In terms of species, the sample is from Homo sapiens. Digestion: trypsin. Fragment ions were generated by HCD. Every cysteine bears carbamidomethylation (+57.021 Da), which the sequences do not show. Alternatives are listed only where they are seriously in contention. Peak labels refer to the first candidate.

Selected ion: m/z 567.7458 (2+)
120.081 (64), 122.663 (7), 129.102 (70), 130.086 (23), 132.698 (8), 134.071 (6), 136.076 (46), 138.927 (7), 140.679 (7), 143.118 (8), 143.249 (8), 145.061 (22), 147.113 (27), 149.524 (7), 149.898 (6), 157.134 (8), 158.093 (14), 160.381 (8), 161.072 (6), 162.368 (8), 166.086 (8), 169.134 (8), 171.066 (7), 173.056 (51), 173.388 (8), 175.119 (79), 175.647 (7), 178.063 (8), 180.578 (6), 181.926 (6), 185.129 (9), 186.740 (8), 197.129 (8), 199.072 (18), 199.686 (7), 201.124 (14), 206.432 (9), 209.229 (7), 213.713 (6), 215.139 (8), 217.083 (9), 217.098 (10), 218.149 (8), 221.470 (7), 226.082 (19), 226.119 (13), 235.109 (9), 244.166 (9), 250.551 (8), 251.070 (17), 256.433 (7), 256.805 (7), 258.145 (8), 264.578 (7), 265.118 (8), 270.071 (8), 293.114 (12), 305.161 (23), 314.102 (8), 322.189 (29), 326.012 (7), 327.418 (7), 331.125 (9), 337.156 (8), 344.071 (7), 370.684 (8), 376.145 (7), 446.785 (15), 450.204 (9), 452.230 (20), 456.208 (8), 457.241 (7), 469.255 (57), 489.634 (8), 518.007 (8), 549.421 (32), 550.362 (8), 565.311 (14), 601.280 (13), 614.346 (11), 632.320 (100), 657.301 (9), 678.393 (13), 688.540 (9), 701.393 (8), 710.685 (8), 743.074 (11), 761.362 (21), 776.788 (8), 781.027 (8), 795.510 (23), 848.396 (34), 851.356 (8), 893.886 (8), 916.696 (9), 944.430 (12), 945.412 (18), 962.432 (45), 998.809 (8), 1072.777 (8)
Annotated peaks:
* 120.081 = immonium F
* 136.076 = immonium Y
* 145.061 = a1
* 158.093 = y1-17
* 173.056 = b1
* 175.119 = y1
* 199.072 = int SE-18
* 217.083 = int SE
* 265.118 = int EY-28
* 270.071 = b2-17
* 293.114 = int EY
* 305.161 = y2-17
* 322.189 = y2
* 331.125 = int NSE
* 452.230 = y3-17
* 469.255 = y3
* 632.320 = y4
* 761.362 = y5
* 848.396 = y6
* 944.430 = y7-18
* 945.412 = y7-17
* 962.432 = y7
Possible peptides:
1. [Carbamyl]-ENSEYFFR	almost certain
PTMs: carbamylation on the N-terminus; Molecular formula: C51H67N13O17; Error: -0.7 ppm; Matched intensity: 47%; Bonds covered: 7 of 7; Protein: Titin (TTN, Q8WZ42); Organism: Homo sapiens; Measured neutral mass: 1133.477 Da